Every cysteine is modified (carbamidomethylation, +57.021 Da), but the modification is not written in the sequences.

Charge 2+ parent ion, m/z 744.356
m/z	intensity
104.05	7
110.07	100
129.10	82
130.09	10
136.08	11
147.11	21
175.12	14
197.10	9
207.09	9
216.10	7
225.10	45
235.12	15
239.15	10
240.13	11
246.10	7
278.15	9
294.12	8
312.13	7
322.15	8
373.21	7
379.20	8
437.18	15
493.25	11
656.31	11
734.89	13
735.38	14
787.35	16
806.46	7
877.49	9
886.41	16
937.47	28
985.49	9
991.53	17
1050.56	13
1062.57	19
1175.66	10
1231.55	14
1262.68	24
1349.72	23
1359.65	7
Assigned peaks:
| m/z | ion |
|---|---|
| 147.11 | y1 |
| 278.15 | y2 |
| 379.20 | y3 |
| 493.25 | y4 |
| 656.31 | y5 |
| 787.35 | y6 |
| 886.41 | y7 |
| 985.49 | y8 |
| 1231.55 | y10 |
| 129.10 | y1-18 |
| 130.09 | y1-17 |
| 239.15 | b2-18 |
| 240.13 | b2-17 |
| 104.05 | imm M |
| 136.08 | imm Y |
Candidates, best first:
* KQDMVVMYNTMK (confidence 99%)
Chemical formula: C63H106N16O19S3 | Backbone bonds with an ion: 9 of 11 | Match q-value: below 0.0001 | Source protein: dynamin GTPase (EmuJ_000105900, A0A087VYT3) | Protein positions: 717-728 | Organism: Echinococcus multilocularis | Stretches of unproven order: K1-Q2, D3-M4

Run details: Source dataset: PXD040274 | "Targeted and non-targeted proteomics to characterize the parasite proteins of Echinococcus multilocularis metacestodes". The sample comes from Echinococcus multilocularis. Experimental condition: material: metacestode vesicle tissue; method: nanoLC C18, Q Exactive, data-dependent label-free. Peptides were generated by digestion with trypsin. How were the ions fragmented? By HCD.